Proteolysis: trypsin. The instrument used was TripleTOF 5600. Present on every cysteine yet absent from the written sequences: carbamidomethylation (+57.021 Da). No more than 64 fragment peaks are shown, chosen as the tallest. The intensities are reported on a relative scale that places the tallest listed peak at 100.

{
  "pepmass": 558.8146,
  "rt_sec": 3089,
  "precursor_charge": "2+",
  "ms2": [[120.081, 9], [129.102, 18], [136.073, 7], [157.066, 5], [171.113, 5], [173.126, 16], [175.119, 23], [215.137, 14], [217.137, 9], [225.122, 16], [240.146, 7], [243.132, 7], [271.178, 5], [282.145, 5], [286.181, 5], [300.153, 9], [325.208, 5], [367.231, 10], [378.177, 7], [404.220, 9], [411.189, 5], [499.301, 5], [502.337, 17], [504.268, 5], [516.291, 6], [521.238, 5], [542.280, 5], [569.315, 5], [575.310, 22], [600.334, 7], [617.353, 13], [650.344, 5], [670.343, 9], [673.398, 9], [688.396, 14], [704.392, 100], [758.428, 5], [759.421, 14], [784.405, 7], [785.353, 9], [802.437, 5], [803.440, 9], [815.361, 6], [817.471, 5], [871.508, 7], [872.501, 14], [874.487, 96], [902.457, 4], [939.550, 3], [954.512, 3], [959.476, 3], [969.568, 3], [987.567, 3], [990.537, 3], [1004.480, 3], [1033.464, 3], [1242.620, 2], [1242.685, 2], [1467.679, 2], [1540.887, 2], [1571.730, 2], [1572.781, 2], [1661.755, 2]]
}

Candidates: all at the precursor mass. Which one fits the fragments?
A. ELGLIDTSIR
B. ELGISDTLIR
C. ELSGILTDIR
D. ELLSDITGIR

Option B: ELGISDTLIR.

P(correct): 0.99
Annotation:
internal LG	171.113
y1	175.119
a2	215.137
b2-H2O	225.122
b2	243.132
y2-NH3	271.178
b3-H2O	282.145
b3	300.153
y4	502.337
y5-NH3	600.334
y5	617.353
y6	704.392
y7	817.471
y8	874.487
y9-H2O	969.568
y9	987.567